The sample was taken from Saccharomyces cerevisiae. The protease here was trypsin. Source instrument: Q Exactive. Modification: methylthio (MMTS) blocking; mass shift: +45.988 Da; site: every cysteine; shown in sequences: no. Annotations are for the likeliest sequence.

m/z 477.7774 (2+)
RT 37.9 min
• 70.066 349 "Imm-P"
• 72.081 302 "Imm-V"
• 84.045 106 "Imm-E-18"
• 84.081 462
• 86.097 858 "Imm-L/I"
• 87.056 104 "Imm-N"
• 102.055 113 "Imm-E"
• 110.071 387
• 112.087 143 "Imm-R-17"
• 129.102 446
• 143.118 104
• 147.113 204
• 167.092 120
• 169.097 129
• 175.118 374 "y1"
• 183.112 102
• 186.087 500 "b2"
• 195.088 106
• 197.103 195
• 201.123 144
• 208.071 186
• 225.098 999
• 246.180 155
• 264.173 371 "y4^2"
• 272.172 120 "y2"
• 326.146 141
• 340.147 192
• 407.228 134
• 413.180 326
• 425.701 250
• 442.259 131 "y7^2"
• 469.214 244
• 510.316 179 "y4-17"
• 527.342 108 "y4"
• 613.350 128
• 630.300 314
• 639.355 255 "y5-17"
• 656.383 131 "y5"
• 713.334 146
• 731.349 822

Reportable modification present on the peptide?
No reportable modification.

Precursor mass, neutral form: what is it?
From (m/z − 1.00728) × 2 we get 953.540 Da.

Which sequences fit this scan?
ANIEVRPR (0.99)

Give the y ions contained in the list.
y1, y2, y4, y5 and y7.